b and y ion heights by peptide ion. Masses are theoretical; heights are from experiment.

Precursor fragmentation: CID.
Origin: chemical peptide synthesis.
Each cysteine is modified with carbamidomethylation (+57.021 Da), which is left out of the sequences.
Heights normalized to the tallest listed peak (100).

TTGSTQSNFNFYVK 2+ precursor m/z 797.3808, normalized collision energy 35
246.181 4 y2
347.156 4 b4
409.245 26 y3
448.204 3 b5
556.313 21 y4
573.783 4 y9++
576.262 9 b6
624.306 4 y10++
663.294 3 b7
667.822 3 y11++
670.356 32 y5
696.333 37 y12++
746.857 8 y13++
777.337 4 b8
817.424 29 y6
924.406 5 b9
931.467 37 y7
1018.499 100 y8
1038.449 6 b10
1146.558 44 y9
1185.517 15 b11
1247.605 26 y10
1334.638 10 y11
1348.580 8 b12
1391.659 15 y12
1447.649 15 b13

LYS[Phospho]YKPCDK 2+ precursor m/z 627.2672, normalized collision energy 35
277.155 21 b2
324.163 1 y5++
368.159 1 b5++
405.694 4 y6++
422.170 4 y3
444.153 11 b3
489.194 25 y7++
519.223 100 y4
554.214 1 b8++
570.725 13 y8++
607.216 2 b4
647.318 22 y5
735.311 17 b5
810.381 42 y6
977.380 16 y7
1107.422 9 b8

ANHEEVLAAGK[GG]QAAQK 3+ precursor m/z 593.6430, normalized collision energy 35
173.608 1 y3++
186.087 5 b2
226.598 1 b4++
275.171 15 y2
323.146 8 b3
340.654 6 b6++
346.208 36 y3
394.225 19 y6++
397.196 18 b7++
417.246 42 y4
422.735 68 y7++
432.714 29 b8++
452.189 6 b4
458.254 99 y8++
468.233 13 b9++
493.773 59 y9++
496.743 9 b10++
545.304 56 y5
550.315 41 y10++
581.231 23 b5
599.849 1 y11++
617.812 8 b11++
664.370 9 y12++
680.300 42 b6
681.842 28 b12++
717.360 24 b13++
728.891 41 y13++
752.879 33 b14++
787.442 29 y6
793.384 59 b7
797.421 85 y14++
816.908 100 b15++
844.464 87 y7
854.442 3 y15++
864.421 82 b8
915.501 38 y8
935.458 53 b9
986.538 17 y9
992.480 10 b10